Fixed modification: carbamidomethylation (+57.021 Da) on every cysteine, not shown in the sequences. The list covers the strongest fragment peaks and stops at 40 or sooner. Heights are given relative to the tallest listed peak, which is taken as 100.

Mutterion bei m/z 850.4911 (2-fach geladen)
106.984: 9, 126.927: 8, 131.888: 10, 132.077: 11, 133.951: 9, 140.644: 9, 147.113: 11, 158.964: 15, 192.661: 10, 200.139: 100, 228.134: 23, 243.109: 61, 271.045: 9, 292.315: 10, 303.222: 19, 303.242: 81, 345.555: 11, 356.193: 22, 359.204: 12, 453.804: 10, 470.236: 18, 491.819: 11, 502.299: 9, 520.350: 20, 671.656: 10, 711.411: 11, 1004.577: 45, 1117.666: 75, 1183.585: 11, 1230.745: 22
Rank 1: NINQILENQIFLIK (fairly confident, 90%)
Modified residues: none | Elemental formula: C78H130N20O22 | Theoretical neutral mass: 1698.9669 Da | Precursor error: +0.5 ppm | Bonds covered: 6 of 13 | Species: Synechocystis sp. | Precursor neutral mass: 1698.968 Da
Fragment matches:
200.139	a2
1117.666	y9
243.109	int. NQ
1004.577	y8
228.134	b2
356.193	int. INQ
1230.745	y10
520.350	y4
470.236	b4
147.113	y1
502.299	int. QIFL

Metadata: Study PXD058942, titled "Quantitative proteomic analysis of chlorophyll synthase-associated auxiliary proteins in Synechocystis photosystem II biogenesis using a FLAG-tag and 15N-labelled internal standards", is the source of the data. Species of origin: Synechocystis sp. PCC 6803. Sample details: strain: FLAG-ChlG/ΔchlG/ΔhliC; genotype: FLAG-tagged ChlG, chlG deletion, hliC knockout; material: thylakoid membranes; treatment: high light (300 µmol photons m-2 s-1); time: 2 h high light; medium: BG11; extract: anti-FLAG pulldown of FLAG-ChlG complexes. Protein digestion was performed with trypsin. The mass spectrometer was Q Exactive HF.